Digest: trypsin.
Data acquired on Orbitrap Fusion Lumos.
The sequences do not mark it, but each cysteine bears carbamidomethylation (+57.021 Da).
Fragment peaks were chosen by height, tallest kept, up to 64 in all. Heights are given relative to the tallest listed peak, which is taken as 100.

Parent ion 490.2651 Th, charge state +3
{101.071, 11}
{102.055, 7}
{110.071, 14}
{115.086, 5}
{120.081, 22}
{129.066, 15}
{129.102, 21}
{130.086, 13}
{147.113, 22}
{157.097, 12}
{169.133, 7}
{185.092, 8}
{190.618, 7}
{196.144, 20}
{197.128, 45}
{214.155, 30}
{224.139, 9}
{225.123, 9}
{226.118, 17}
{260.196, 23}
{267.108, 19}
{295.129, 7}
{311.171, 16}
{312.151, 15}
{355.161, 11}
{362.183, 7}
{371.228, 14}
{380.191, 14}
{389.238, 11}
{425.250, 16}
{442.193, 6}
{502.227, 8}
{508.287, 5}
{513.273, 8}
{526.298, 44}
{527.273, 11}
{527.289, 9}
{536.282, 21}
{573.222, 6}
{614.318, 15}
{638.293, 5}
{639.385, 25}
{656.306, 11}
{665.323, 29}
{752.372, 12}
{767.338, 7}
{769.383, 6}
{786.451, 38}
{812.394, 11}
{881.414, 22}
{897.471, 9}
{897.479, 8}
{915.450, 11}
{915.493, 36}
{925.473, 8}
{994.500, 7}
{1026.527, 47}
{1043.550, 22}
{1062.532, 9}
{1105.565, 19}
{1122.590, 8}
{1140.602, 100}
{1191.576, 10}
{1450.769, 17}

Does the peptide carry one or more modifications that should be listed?
None to report.

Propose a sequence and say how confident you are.
QISPQEFIHELK
Est. probability: 0.99

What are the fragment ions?
- 147.113: y1
- 260.196: y2
- 389.238: y3
- 526.298: y4
- 639.385: y5
- 786.451: y6
- 915.493: y7
- 1043.550: y8
- 1140.602: y9
- 614.318: y10²⁺
- 129.102: y1-H2O
- 130.086: y1-NH3
- 371.228: y3-H2O
- 508.287: y4-H2O
- 897.479: y7-H2O
- 1026.527: y8-NH3
- 513.273: y8-H2O²⁺
- 1122.590: y9-H2O
- 224.139: b2-H2O
- 225.123: b2-NH3
- 311.171: b3-H2O
- 312.151: b3-NH3
- 536.282: b5-H2O
- 665.323: b6-H2O
- 812.394: b7-H2O
- 925.473: b8-H2O
- 1062.532: b9-H2O
- 1191.576: b10-H2O
- 101.071: a1
- 214.155: a2
- 157.097: SP-CO internal
- 185.092: SP internal
- 226.118: PQ internal
- 267.108: HE internal
- 355.161: PQE internal
- 362.183: IHE-H2O internal
- 380.191: IHE internal
- 442.193: SPQE internal
- 502.227: PQEF internal
- 752.372: PQEFIH internal
- 102.055: imm E
- 110.071: imm H
- 120.081: imm F